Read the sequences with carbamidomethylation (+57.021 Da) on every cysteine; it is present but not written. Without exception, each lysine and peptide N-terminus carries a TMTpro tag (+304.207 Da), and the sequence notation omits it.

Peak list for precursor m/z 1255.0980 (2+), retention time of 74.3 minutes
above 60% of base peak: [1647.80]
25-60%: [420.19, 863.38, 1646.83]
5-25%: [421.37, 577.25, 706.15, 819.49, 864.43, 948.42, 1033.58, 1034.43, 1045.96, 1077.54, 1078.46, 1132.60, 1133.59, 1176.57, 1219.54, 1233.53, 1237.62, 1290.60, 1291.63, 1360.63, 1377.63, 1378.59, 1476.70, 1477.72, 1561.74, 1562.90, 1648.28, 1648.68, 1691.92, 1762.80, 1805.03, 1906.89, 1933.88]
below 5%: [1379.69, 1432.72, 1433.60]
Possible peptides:
1. DPSGSDGLVSNVEEIETEGDR | firm, 99%
Modified residues: only the fixed ones
Formula: C96[13C]7H166N26[15N]2O44
Intensity explained: 60%
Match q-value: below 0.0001
Identified fragments: [(420.19, "b1"), (421.37, "b1 13C"), (577.25, "y5"), (819.49, "y7"), (863.38, "b6"), (864.43, "b6 13C"), (948.42, "y8"), (1033.58, "b8"), (1045.96, "y20^2"), (1077.54, "y9"), (1132.60, "b9"), (1133.59, "b9 13C"), (1176.57, "y10"), (1219.54, "b10"), (1290.60, "y11"), (1360.63, "y12-NH3"), (1377.63, "y12"), (1378.59, "y12 13C"), (1432.72, "b12"), (1433.60, "b12 13C"), (1476.70, "y13"), (1561.74, "b13"), (1646.83, "y15")]

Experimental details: This one is from Streptomyces formicae. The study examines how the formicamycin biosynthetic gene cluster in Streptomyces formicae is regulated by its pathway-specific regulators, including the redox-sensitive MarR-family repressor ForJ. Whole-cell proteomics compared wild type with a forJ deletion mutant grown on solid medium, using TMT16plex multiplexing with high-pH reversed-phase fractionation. Recorded for this sample: material: whole-cell biomass; medium: SFM agar; time: 5 days growth. The digesting enzyme was trypsin. Mass spectrometer: Orbitrap Eclipse. Fragmentation method: CID. The fragment scans are low resolution (about ±0.5 m/z).